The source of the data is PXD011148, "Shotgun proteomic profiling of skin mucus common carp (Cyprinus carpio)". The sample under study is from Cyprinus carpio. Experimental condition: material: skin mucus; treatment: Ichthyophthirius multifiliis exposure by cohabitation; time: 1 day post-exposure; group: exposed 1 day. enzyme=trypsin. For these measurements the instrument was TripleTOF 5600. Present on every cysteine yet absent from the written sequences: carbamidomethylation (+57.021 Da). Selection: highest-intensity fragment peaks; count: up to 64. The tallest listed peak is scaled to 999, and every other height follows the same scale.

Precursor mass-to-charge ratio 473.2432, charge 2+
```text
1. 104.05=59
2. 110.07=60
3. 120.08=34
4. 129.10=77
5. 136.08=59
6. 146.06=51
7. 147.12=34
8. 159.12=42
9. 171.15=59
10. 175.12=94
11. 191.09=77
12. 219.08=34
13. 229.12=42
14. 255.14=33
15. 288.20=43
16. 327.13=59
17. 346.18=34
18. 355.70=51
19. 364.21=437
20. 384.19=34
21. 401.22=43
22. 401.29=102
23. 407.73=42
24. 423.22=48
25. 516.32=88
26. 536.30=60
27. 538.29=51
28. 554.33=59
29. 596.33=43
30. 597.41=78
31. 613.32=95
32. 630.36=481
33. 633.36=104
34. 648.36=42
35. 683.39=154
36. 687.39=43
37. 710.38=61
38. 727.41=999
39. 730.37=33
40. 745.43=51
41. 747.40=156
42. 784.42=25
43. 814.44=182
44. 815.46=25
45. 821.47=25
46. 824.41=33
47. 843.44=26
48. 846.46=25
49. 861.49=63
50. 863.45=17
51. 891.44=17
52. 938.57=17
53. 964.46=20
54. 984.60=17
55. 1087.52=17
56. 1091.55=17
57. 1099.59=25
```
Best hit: MSPNDILR (99%)
Mods: none | Chemical formula: C39H68N12O13S | Error: -3.3 ppm | Matched intensity: 60% | Bonds covered: 7 of 7 | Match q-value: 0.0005 | Residues whose order the peaks leave open: none
Fragment matches:
m/z 175.12: y1
m/z 288.20: y2
m/z 401.29: y3
m/z 516.32: y4
m/z 630.36: y5
m/z 727.41: y6
m/z 364.21: y6^2+
m/z 814.44: y7
m/z 219.08: b2
m/z 613.32: y5-17
m/z 710.38: y6-17
m/z 355.70: y6-17^2+
m/z 191.09: a2
m/z 327.13: PND internal
m/z 104.05: immonium M